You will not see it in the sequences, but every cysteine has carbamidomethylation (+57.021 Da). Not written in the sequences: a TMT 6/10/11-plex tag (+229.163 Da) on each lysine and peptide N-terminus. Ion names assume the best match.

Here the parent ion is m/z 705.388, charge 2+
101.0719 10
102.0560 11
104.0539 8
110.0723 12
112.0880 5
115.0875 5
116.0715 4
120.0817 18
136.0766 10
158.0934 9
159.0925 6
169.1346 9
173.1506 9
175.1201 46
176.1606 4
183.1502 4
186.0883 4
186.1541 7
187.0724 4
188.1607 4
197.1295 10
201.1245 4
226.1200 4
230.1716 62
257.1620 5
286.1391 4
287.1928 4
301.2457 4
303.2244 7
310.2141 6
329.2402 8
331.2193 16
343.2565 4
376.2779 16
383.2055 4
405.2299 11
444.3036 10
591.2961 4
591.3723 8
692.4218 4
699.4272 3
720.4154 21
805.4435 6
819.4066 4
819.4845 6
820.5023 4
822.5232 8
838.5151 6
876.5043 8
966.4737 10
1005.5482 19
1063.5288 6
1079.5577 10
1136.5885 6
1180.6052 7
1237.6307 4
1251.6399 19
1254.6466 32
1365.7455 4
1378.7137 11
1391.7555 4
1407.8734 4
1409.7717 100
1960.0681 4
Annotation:
175.12	y1 +R
405.23	y3 +MV
591.30	y5 +GE
819.41	y7 +EV
966.47	y8 +F
1079.56	y9 +L
331.22	b1 +T
444.30	b2 +L
591.37	b3 +F
720.42	b4 +E
819.48	b5 +V
876.50	b6 +G
1005.55	b7 +E
1136.59	b8 +M
158.09	y1-17
257.16	y2-17
303.22	a1
692.42	a4
1409.77	parent
286.14	int EVG
102.06	E immonium
104.05	M immonium
112.09	R-17 immonium
120.08	F immonium
230.17	cleaved tag
Top hit: TLFEVGEMVR
Confidence: 99%
Theoretical neutral mass: 1408.7587 Da; Share of listed intensity explained: 60%; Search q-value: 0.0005; Protein: Transcription termination/antitermination protein NusG (nusG, Q0K601); Position in protein: 138-147; Species: Cupriavidus necator; Neutral mass: 1408.761 Da; Order taken from the database: none

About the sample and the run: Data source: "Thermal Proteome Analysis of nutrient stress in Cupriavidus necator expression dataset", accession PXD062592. Sample source (organism): Cupriavidus necator H16. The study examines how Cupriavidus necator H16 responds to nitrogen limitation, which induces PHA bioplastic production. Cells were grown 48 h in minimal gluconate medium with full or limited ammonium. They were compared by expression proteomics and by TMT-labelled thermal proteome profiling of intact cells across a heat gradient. Sample conditions: strain: H16; material: cells. The digest was prepared with trypsin. Instrument: Q Exactive. The peak lists were processed by MaxQuant, which moves fragments of known charge to their 1+ m/z.